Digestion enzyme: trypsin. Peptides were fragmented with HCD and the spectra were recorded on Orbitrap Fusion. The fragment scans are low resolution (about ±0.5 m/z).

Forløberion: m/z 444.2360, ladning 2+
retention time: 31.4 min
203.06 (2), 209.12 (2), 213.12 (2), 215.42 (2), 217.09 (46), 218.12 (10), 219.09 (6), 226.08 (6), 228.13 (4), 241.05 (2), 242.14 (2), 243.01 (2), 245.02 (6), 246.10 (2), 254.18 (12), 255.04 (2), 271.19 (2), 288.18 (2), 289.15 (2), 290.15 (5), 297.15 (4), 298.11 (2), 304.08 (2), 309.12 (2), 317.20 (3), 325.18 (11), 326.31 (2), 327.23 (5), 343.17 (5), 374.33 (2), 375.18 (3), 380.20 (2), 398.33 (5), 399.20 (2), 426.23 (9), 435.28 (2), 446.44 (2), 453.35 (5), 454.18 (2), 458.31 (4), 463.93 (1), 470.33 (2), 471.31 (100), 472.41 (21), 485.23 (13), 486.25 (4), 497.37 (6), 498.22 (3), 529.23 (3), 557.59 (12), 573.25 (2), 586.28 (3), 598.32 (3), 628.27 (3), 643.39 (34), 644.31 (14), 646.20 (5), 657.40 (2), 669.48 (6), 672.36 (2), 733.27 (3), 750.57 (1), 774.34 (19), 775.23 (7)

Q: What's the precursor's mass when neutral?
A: 886.457 Da, the result of (m/z minus 1.00728) times 2.

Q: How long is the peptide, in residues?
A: The peptide is 9 residues long.

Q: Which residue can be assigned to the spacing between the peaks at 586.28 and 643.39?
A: The match is glycine (G): gap 57.11, residue mass 57.02.

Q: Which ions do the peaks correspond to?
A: {"217.09": "a2", "218.12": "y2", "245.02": "b2", "317.20": "y3", "471.31": "y5", "472.41": "y5 isotope", "586.28": "y6", "643.39": "y7", "644.31": "y7 isotope", "774.34": "y8", "775.23": "y8 isotope"}

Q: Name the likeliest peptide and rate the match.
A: LMGDPGVAK
Reliability: firm, 99%

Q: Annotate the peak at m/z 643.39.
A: Assignment for m/z 643.39: y7, i.e. the last 7 residues (GDPGVAK), charge 1+.

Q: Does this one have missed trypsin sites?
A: Zero missed sites.

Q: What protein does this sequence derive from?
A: DNA replication licensing factor MCM7 (MCM7, P43299), residues 374 to 382.